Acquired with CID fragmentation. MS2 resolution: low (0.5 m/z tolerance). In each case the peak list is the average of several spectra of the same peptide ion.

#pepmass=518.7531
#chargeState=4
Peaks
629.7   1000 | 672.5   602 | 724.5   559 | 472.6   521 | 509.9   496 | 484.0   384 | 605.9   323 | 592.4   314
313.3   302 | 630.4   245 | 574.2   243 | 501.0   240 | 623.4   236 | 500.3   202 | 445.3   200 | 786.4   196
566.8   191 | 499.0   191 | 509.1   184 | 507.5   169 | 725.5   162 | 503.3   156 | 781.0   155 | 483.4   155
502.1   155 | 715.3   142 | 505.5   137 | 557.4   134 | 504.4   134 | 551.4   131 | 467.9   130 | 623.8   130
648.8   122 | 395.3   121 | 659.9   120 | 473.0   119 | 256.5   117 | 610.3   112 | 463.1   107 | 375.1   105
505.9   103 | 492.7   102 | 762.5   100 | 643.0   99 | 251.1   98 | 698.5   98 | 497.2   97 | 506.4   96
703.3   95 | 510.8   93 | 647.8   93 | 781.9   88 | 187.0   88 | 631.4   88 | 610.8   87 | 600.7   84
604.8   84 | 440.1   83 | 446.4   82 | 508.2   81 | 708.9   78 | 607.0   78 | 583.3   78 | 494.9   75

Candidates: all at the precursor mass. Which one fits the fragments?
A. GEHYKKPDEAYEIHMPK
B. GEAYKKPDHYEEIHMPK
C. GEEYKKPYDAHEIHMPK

GEAYKKPDHYEEIHMPK, candidate B. The counts of b and y ions that match are 16 for A, 22 for B and 16 for C.

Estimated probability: 0.99
Peak assignments: y3 = 375.1, y5++ = 313.3, y9++ = 592.4, y11++ = 698.5, y12++ = 762.5, y14+++ = 605.9, y15+++ = 629.7, y16+++ = 672.5, b2 = 187.0, b8++ = 445.3, b11++ = 659.9, b12++ = 724.5, b13++ = 781.0, y9-H2O++ = 583.3